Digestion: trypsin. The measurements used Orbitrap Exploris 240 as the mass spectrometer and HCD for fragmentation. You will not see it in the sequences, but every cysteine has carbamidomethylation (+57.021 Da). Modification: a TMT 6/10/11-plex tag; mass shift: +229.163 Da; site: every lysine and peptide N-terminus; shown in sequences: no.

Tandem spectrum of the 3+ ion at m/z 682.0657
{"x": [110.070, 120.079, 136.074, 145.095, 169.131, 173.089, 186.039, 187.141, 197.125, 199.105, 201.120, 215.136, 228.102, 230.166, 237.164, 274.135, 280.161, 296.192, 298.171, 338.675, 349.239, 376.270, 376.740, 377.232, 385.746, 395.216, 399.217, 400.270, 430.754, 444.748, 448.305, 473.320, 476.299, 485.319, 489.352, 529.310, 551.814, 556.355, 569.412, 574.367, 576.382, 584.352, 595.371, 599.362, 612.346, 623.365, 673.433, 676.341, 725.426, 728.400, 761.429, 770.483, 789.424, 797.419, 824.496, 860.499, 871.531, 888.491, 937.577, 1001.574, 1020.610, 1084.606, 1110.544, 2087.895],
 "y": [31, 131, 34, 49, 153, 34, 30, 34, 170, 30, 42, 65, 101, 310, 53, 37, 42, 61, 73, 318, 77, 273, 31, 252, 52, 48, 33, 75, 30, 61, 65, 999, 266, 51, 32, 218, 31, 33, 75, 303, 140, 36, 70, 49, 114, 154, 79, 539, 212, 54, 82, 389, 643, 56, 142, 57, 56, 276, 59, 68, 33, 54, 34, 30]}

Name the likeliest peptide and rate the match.
GLEM(+15.99)LVLTATPVTPK 99%

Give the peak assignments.
145.095 [int TA-CO], 169.131 [int PV-CO], 173.089 [int TA], 187.141 [int LT-CO], 197.125 [int PV], 199.105 [int TP], 201.120 [int VT], 215.136 [int LT], 230.166 [intact tag], 237.164 [y2++], 274.135 [int TAT], 280.161 [int TPV-H2O], 298.171 [int TPV], 376.270 [y1], 376.740 [y5-H2O++], 377.232 [y5-NH3++], 385.746 [y5++], 399.217 [int TPVT], 400.270 [b2], 473.320 [y2], 529.310 [b3], 556.355 [y3-H2O], 574.367 [y3], 612.346 [b4-CH4SO], 673.433 [y4], 676.341 [b4], 725.426 [b5-CH4SO], 761.429 [a5], 770.483 [y5], 789.424 [b5], 824.496 [b6-CH4SO], 860.499 [a6], 871.531 [y6], 888.491 [b6], 937.577 [b7-CH4SO], 1001.574 [b7], 1084.606 [b8-H2O]

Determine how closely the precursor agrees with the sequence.
Theoretical m/z = 682.0758, thus error = -14.8 ppm.

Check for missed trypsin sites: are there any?
Zero.